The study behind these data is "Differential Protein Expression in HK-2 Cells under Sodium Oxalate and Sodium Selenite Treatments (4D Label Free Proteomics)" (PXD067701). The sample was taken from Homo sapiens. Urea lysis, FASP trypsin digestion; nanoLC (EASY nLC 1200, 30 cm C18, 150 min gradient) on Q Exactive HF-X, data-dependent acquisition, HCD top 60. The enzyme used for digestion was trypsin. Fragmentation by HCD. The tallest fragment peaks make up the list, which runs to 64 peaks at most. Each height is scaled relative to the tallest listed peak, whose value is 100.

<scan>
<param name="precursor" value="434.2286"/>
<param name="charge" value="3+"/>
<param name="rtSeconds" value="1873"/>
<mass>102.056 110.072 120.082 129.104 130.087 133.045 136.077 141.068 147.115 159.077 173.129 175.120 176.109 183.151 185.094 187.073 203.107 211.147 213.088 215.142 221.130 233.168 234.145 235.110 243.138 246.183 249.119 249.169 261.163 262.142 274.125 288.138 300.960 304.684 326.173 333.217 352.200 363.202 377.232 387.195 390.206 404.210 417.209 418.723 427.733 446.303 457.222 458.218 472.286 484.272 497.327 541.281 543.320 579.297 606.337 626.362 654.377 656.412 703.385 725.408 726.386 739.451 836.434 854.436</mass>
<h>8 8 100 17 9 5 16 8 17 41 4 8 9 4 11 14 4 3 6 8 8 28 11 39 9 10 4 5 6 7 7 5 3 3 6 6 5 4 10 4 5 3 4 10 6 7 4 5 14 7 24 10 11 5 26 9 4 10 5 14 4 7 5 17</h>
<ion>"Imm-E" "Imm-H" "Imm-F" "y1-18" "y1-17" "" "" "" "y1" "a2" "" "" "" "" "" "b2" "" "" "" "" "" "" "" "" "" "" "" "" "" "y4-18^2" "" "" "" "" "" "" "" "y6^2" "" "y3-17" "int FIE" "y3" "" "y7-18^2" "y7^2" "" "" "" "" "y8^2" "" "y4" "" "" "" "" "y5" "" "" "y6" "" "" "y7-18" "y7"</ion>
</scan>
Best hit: DAFIEALHQEK, 0.99
Elemental formula: C58H89N15O19
Calculated mass: 1299.6459 Da
Mass error: +13.9 ppm
Matched intensity: 45%
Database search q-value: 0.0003
Source protein: Dynamin-like GTPase OPA1, mitochondrial (OPA1, O60313)
Location: 950-960
Specificity: one end was not made by the enzyme
Residues whose order the peaks leave open: D1-A2, Q9-E10